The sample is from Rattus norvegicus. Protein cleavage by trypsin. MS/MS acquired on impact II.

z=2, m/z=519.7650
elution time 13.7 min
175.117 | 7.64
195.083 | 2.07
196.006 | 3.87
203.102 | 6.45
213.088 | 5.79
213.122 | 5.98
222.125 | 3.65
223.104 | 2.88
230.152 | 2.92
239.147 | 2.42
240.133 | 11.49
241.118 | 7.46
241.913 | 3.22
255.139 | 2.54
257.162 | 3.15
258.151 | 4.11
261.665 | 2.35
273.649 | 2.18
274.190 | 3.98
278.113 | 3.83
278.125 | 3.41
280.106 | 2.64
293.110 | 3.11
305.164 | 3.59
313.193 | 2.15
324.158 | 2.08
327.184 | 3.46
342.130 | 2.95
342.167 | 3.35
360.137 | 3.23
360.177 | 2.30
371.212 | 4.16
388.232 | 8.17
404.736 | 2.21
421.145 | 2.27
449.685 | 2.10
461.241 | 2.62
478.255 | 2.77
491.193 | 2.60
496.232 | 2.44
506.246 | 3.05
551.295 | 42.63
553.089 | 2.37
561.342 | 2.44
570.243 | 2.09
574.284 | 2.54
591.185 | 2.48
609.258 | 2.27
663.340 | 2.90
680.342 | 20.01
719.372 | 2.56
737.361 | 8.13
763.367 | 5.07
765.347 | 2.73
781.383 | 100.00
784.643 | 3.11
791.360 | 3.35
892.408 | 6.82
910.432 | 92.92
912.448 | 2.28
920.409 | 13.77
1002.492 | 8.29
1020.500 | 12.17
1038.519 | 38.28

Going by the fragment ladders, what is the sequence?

Given a precursor m/z of 519.7650 and a charge of 2+, the neutral mass equals 1037.515 Da.

The y ions, taken from the C-terminus, build up from water plus a proton (19.018):
y1 175.117: +156.099 = R
y2 274.190: +99.073 = V
y3 388.232: +114.042 = N
y4 551.295: +163.063 = Y
y5 680.342: +129.047 = E
y6 781.383: +101.041 = T
y7 910.432: +129.049 = E
Beyond the last y ion, up to the whole peptide (MH+): 128.09 = K

Result: KETEYNVR, 1037.514 Da (calculated).

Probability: 99%
Peak identities: 781.383 y6, 910.432 y7, 551.295 y4, 1038.519 p, 680.342 y5, 240.133 b2-H2O, 388.232 y3, 175.117 y1, 241.118 b2-NH3, 892.408 y7-H2O, 763.367 y6-H2O, 274.190 y2, 278.113 int(YN), 342.167 b3-NH3, 257.162 y2-NH3, 230.152 a2, 765.347 b6